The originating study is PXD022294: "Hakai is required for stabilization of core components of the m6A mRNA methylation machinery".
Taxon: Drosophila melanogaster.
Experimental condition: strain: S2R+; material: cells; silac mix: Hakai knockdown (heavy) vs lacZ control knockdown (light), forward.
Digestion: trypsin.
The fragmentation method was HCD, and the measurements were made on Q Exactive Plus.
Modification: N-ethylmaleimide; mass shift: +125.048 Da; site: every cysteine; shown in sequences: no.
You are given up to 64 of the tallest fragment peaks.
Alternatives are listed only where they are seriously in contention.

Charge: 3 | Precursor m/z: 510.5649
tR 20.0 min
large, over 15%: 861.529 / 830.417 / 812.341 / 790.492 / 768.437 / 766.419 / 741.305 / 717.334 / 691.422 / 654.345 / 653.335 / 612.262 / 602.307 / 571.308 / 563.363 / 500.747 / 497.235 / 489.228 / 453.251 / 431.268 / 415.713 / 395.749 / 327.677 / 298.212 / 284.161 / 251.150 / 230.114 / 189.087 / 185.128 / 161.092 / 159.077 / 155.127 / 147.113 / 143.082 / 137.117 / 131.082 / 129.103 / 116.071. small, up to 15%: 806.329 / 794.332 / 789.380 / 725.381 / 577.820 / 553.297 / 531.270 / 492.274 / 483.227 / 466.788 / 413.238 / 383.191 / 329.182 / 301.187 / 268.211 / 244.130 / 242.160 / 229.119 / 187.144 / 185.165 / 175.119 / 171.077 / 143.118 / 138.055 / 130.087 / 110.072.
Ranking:
* R(+10.01)TDNDEAM(+15.99)GTDLR(+10.01) [99%]
Calculated mass: 1528.6691 Da | Intensity explained: 32% | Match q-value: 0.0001 | Protein: Hyrax (hyx, Q9VHI1) | Residues: 199-211 | Order not fixed by the main ion series: R1-D3, G9-T10
Assigned peaks: 185.128 (y1); 298.212 (y2); 383.191 (b3); 413.238 (y3); 489.228 (prec-64^3+); 497.235 (b4); 553.297 (y5-18); 571.308 (y5); 612.262 (b5); 654.345 (y6-64); 725.381 (y7-64); 741.305 (b6); 789.380 (y7); 794.332 (b7-18); 812.341 (b7)